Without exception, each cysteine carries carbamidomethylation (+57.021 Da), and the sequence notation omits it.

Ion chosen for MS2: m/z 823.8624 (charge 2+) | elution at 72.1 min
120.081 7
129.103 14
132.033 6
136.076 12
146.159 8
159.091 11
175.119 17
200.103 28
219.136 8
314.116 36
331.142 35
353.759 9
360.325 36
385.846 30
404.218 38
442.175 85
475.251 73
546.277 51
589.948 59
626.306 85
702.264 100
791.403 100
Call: [Gln->pyro-Glu]-QMAQMAEDAAAAAAGEK
ID confidence: strong
Modifications: cyclisation to pyroglutamate on the N-terminus
Elemental formula: C66H107N19O26S2
Backbone bonds with an ion: 4 of 16
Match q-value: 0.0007
From protein: Uncharacterized protein (CHLRE_09g405050v5, A0A2K3DCJ3)
Protein's organism: Chlamydomonas reinhardtii
Measured neutral mass: 1645.710 Da
Order not fixed by the main ion series: Q1-A3, M5-A12, A14-K17
Peak labels: {"y4": 404.218, "y5": 475.251, "b3": 314.116, "b4": 442.175, "y1-H2O": 129.103, "AAG internal": 200.103, "MAQ internal": 331.142}

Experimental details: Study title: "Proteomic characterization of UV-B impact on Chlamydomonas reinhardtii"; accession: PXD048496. The sample material stems from Chlamydomonas reinhardtii. Sample details: material: cells, membrane-enriched pellet; treatment: UV-B; time: 16 h; medium: High Salt Medium. The digesting enzyme was trypsin. Source instrument: Q Exactive HF.